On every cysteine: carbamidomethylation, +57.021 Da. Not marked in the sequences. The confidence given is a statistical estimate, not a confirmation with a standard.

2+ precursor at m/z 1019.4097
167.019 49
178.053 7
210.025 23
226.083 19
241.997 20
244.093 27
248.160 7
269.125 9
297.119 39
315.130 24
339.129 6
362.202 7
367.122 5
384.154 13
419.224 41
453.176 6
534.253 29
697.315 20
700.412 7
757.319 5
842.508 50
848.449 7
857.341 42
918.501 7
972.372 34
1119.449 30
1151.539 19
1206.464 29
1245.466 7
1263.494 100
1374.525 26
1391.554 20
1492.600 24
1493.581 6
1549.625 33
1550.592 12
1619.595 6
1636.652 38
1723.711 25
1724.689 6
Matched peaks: y2 at 248.160, y3 at 362.202, y4 at 419.224, y5 at 534.253, y6 at 697.315, y7 at 857.341, y8 at 972.372, y9 at 1119.449, y10 at 1206.464, y11 at 1263.494, y12 at 1391.554, y13 at 1492.600, y14 at 1549.625, y15 at 1636.652, b2 at 244.093, b3 at 315.130, b15 at 1619.595, y12-NH3 at 1374.525, b2-H2O at 226.083, b3-H2O at 297.119, b4-H2O at 384.154
First choice: ENASSGTQGSFDCYDGNTK [confident]
Theoretical neutral mass: 2036.8018 Da | Intensity explained: 69% | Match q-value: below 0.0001 | Source protein: Hemolysin (PA0122, Q9I710) | Stretches of unproven order: E1-N2, T18-K19

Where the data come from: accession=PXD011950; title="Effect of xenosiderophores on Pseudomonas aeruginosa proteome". Organism: Pseudomonas aeruginosa PAO1. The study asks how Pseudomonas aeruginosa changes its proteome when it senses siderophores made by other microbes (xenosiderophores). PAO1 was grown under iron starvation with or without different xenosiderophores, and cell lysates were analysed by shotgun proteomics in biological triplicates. Recorded for this sample: strain: PAO1; material: cell lysate; medium: iron-starvation medium. Proteolysis was carried out with trypsin. Source instrument: Q Exactive.